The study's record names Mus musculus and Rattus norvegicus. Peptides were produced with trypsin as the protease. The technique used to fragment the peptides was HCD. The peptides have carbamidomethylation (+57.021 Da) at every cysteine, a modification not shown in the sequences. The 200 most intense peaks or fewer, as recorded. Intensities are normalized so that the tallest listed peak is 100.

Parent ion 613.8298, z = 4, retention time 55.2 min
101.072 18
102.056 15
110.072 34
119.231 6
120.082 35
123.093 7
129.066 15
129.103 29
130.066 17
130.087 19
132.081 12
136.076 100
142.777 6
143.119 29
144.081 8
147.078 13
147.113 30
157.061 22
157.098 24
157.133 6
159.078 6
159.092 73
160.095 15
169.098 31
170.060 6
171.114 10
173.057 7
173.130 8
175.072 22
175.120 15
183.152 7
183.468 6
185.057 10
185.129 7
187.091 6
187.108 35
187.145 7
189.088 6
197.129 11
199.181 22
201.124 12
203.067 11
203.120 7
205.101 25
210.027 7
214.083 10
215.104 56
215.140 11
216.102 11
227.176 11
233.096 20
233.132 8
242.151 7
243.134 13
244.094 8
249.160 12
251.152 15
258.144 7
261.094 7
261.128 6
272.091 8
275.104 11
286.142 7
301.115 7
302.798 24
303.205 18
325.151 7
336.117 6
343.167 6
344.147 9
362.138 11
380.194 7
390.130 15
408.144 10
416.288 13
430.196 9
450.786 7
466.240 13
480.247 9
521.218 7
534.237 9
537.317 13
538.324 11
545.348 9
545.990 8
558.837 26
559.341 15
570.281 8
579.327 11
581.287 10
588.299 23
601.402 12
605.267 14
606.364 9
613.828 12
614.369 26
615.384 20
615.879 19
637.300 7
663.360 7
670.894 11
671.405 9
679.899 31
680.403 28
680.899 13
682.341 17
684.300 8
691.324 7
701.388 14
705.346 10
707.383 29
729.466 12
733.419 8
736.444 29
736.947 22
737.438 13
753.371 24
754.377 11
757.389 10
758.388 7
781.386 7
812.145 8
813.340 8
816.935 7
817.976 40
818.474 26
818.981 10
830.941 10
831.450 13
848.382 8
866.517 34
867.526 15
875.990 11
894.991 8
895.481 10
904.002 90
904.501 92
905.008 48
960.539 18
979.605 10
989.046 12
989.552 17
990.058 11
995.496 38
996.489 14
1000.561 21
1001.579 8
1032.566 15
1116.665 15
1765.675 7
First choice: VDSSSGLGDYLELHIHQGKIGVK
ID confidence: 99%
Modifications: none | Chemical formula: C108H174N30O35 | Calculated mass: 2451.2758 Da | Precursor neutral mass: 2451.290 Da
Identified fragments: 136.08 [imm(Y)] | 904.50 [y16++ isotope] | 904.00 [y16++] | 215.10 [b2] | 905.01 [y16++ 2nd isotope] | 817.98 [y14++] | 187.11 [a2] | 110.07 [imm(H)] | 866.52 [y8] | 679.90 [y12++] | 147.11 [y1] | 736.44 [y13++] | 129.10 [y1-H2O] | 680.40 [y12++ isotope] | 558.84 [y10++] | 818.47 [y14++ isotope] | 736.95 [y13++ isotope] | 130.09 [y1-NH3] | 960.54 [y17++] | 101.07 [imm(Q)] | 303.21 [y3] | 989.55 [y18++ isotope] | 1032.57 [y19++] | 1116.67 [y10] | 102.06 [imm(E)] | 559.34 [y10++ isotope] | 867.53 [y8 isotope] | 680.90 [y12++ 2nd isotope] | 416.29 [y4] | 601.40 [y6] | 613.83 [parent++++] | 989.05 [y18++] | 729.47 [y7] | 990.06 [y18++ 2nd isotope] | 670.89 [y12-H2O++] | 895.48 [y16-NH3++] | 979.61 [y9] | 818.98 [y14++ 2nd isotope] | 894.99 [y16-H2O++] | 286.14 [internal-LGD] | 380.19 [internal-ELH] | 258.14 [internal-SGL] | 336.12 [internal-GDY]